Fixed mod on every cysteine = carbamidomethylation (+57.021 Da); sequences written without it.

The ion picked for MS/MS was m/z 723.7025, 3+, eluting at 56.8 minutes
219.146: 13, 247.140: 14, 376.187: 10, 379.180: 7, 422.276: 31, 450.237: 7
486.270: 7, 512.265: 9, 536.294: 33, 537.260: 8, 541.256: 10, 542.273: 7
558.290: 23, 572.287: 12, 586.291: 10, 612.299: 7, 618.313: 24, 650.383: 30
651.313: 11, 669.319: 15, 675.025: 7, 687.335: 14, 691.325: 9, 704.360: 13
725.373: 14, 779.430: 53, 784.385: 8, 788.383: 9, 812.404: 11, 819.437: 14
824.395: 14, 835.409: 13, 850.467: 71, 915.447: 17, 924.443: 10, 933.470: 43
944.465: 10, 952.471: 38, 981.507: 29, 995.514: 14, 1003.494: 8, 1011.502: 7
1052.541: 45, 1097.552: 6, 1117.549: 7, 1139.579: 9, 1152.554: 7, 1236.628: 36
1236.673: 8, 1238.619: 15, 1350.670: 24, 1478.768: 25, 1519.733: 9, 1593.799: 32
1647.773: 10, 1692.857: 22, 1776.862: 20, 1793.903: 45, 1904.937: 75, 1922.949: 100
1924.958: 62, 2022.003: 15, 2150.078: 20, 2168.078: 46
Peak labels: y17 = 1922.949; y17-H2O = 1904.937; y7 = 850.467; y6 = 779.430; y16 = 1793.903; y9 = 1052.541; b8 = 933.470; y11 = 1236.628; y14 = 1593.799; y3 = 422.276; y5 = 650.383; y8 = 981.507; y13 = 1478.768; y12 = 1350.670; b5-H2O = 558.290; y15 = 1692.857; y16-NH3 = 1776.862; b8-H2O = 915.447; y18 = 2022.003; b2 = 247.140; a2 = 219.146; b12-H2O++ = 651.313; b3 = 376.187; b11-NH3++ = 586.291; b6 = 691.325; y10 = 1139.579; y14-H2O++ = 788.383; b18-NH3++ = 1003.494; y18++ = 1011.502; b10 = 1117.549
Call: FVETVDKNPSAMAELDKFK [99%]
Mass error: +1.5 ppm
Matched intensity: 62%
Backbone bonds with an ion: 15 of 18
From protein: Multiple inositol polyphosphate phosphatase 1 (LOC115193758, A0A673ZKG2)
Position in protein: 216-234
Residues whose order the peaks leave open: L15-D16, K17-K19

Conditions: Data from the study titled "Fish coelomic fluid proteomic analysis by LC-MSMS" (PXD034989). Protease used: trypsin. Source instrument: timsTOF Pro.